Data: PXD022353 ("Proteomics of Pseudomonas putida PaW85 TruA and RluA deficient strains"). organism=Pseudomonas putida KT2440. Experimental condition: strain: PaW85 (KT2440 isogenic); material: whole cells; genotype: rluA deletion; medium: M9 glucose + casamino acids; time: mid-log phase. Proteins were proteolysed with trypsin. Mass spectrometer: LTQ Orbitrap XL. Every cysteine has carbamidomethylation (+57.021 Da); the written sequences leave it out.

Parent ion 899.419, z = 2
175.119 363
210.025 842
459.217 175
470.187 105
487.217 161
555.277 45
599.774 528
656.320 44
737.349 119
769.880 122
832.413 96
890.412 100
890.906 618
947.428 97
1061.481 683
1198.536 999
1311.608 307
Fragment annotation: 175.119 is y1 +R, 832.413 is y7, 947.428 is y8 +D, 1061.481 is y9 +N, 1198.536 is y10 +H, 599.774 is y10++, 1311.608 is y11 +L, 656.320 is y11++, 769.880 is y13++ +NL, 487.217 is b5, 737.349 is b7 +LH, 470.187 is b5-NH3, 890.412 is prec-H2O++, 890.906 is prec-NH3++
Peptide matches:
  GSDNLLHNDNNMAQVR, good
Mods: none | Elemental formula: C71H116N26O27S | Share of listed intensity explained: 80% | Backbone bonds with an ion: 7 of 15 | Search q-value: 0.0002 | Source protein: Metal-pseudopaline receptor CntO (PP_3155, Q88I46) | Taxon: Pseudomonas putida | Stretches of unproven order: G1-D3, N4-L5, N10-V15